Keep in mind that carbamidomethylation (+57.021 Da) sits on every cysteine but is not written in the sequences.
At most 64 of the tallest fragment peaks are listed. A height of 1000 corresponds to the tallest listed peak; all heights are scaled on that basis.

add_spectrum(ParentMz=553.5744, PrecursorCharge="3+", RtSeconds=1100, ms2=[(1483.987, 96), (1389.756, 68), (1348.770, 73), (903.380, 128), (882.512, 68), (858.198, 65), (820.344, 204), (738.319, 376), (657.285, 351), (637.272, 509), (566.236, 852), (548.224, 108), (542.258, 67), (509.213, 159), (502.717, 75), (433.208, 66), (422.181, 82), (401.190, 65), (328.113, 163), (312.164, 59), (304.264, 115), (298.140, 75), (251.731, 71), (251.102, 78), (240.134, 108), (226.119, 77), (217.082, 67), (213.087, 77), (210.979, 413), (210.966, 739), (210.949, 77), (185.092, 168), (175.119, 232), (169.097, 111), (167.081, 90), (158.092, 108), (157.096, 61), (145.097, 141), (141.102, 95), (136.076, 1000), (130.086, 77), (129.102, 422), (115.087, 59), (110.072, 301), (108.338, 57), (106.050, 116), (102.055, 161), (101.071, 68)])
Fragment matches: imm(Y) (136.076), internal-SP-CO (157.096), y1-NH3 (158.092), internal-SP-H2O (167.081), b2-NH3 (169.097), y1 (175.119), internal-SP (185.092), internal-PD (213.087), b3-NH3 (226.119), b4-H2O (312.164), internal-PDD (328.113), y3 (422.181), b10-H2O++ (502.717), y4 (509.213), b6 (542.258), y5-H2O (548.224), y5 (566.236), y6 (637.272), b7 (657.285), y7 (738.319), b8 (820.344), b9-H2O (903.380)
Best match: KGGSPDDYTTAGSCSR
Confidence: almost certain, 99%
Theoretical neutral mass: 1657.7002 Da
Share of listed intensity explained: 57%
Backbone bonds with an ion: 9 of 15
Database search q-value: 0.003
Precursor neutral mass: 1657.701 Da

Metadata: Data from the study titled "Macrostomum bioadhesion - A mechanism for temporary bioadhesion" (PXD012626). Material from Macrostomum lignano was analysed. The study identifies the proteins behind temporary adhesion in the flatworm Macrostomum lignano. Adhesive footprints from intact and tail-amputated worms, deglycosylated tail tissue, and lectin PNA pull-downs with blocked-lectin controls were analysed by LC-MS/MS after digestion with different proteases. Proteolysis was carried out with trypsin. The mass spectrometer used was Q Exactive, with HCD as the fragmentation method.